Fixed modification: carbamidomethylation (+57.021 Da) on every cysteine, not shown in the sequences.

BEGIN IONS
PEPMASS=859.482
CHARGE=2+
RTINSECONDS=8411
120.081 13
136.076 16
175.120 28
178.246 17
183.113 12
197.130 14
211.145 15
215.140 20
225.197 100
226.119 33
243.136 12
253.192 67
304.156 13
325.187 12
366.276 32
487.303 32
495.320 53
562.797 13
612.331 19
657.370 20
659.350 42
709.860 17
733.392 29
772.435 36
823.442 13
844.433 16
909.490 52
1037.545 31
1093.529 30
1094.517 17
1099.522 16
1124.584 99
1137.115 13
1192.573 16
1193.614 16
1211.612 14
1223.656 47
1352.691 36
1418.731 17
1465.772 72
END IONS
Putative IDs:
1) [Delta:H(2)C(2)]-LILEVSQHLGDNVVR - 80%
Fragment assignments:
- y1, 175.120
- y4, 487.303
- y6, 659.350
- y7, 772.435
- y8, 909.490
- y9, 1037.545
- y10, 1124.584
- y10++, 562.797
- y11, 1223.656
- y11++, 612.331
- y12, 1352.691
- y13, 1465.772
- y13++, 733.392
- b2, 253.192
- b3, 366.276
- b4, 495.320
- a2, 225.197
- internal LE-CO, 215.140
- internal LE, 243.136

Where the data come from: Sampled organism(s): Caenorhabditis elegans. The sample: material: whole body; genotype: wild type; treatment: Escherichia coli OP50 (control); time: 12 h post L4 (young adult); medium: peptone-free medium plates. Enzymatic digestion was performed using trypsin. Precursors were fragmented using HCD; instrument: Orbitrap Fusion Lumos.